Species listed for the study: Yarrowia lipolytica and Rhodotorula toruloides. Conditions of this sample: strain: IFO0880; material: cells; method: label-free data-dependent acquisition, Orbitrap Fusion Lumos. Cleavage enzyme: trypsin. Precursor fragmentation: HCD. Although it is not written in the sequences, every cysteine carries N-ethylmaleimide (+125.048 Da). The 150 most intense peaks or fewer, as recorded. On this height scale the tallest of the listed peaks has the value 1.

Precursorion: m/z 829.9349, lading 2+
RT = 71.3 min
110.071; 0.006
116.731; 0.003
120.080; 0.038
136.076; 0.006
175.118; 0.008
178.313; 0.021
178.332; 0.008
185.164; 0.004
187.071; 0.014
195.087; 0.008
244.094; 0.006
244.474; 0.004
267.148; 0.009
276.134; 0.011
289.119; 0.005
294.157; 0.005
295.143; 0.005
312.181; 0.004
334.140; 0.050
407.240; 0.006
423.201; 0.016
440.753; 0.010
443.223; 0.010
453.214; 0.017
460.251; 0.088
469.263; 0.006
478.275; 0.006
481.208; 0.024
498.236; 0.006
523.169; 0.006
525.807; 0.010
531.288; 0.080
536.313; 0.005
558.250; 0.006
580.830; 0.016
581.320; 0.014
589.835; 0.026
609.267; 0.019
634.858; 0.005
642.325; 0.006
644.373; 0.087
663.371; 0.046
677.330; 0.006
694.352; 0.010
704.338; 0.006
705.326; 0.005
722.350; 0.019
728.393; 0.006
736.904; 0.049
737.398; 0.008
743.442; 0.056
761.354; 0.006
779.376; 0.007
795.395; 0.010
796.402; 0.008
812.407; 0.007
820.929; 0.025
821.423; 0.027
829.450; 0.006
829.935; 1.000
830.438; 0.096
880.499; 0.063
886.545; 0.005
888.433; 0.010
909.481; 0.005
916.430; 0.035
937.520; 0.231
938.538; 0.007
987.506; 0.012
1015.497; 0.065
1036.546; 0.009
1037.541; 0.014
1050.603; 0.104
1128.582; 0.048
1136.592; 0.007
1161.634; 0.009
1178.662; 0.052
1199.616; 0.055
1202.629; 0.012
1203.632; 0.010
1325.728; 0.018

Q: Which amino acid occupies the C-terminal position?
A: Arginine, R.

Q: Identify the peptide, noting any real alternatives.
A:
- GEFFQIGHVIAPSTR | 99%

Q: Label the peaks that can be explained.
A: 110.071: immonium H | 120.080: immonium F | 175.118: y1 | 187.071: b2 | 195.087: internal-GH | 267.148: internal-FF-28 | 276.134: internal-FQ | 294.157: internal-GHV | 295.143: internal-FF | 334.140: b3 | 407.240: internal-IGHV | 423.201: internal-FFQ | 440.753: y8(2+) | 443.223: y4-17 | 453.214: a4 | 460.251: y4 | 469.263: y9(2+) | 481.208: b4 | 525.807: y10(2+) | 531.288: y5 | 580.830: y11-18(2+) | 581.320: y11-17(2+) | 589.835: y11(2+) | 609.267: b5 | 644.373: y6 | 663.371: y12(2+) | 694.352: a6 | 704.338: b6-18 | 705.326: b6-17 | 722.350: b6 | 728.393: y13-17(2+) | 736.904: y13(2+) | 743.442: y7 | 761.354: b7-18 | 779.376: b7 | 820.929: parent-18(2+) | 821.423: parent-18(2+) M+1 | 829.935: parent(2+) | 830.438: parent(2+) M+1 | 880.499: y8 | 888.433: a8 | 916.430: b8 | 937.520: y9 | 987.506: a9 | 1015.497: b9 | 1050.603: y10 | 1128.582: b10 | 1161.634: y11-17 | 1178.662: y11 | 1199.616: b11 | 1325.728: y12